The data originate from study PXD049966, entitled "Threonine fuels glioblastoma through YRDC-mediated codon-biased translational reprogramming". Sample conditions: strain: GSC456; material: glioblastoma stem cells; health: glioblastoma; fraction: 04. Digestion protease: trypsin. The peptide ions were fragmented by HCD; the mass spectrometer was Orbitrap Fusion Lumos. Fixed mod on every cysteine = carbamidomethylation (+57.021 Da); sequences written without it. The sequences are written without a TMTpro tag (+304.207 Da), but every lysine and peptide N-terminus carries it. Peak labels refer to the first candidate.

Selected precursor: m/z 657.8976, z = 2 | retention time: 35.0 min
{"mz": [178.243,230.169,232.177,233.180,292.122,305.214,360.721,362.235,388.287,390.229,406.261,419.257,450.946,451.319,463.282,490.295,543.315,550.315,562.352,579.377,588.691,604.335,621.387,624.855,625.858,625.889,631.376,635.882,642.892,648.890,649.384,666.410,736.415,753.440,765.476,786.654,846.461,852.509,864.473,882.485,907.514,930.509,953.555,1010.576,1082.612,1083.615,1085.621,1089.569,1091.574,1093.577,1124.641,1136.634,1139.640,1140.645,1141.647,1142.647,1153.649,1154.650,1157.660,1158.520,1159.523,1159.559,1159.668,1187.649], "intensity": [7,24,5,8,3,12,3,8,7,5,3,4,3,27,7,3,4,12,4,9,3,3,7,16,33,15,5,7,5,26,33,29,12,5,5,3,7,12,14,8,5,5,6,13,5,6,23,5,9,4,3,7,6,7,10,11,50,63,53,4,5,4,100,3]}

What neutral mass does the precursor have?
Computed: 1313.781 Da. Method: (m/z − 1.00728) × 2.

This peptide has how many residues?
7 residues long.

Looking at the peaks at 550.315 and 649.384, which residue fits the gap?
A gap of 99.069 fits valine (V), residue mass 99.068.

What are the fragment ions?
305.214 intact tag
362.235 b1
451.319 y1
463.282 b2
550.315 b3
562.352 y2-NH3
579.377 y2
621.387 a4
631.376 b4-H2O
648.890 precursor-H2O²⁺
649.384 b4
666.410 y3
736.415 b5
765.476 y4
846.461 b6-H2O
852.509 y5
864.473 b6
953.555 y6

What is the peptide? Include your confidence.
#1 GTSVSQK: 0.99

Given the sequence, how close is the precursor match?
Calculation gives m/z 657.8973, hence an error of +0.5 ppm.

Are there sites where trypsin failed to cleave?
It has none.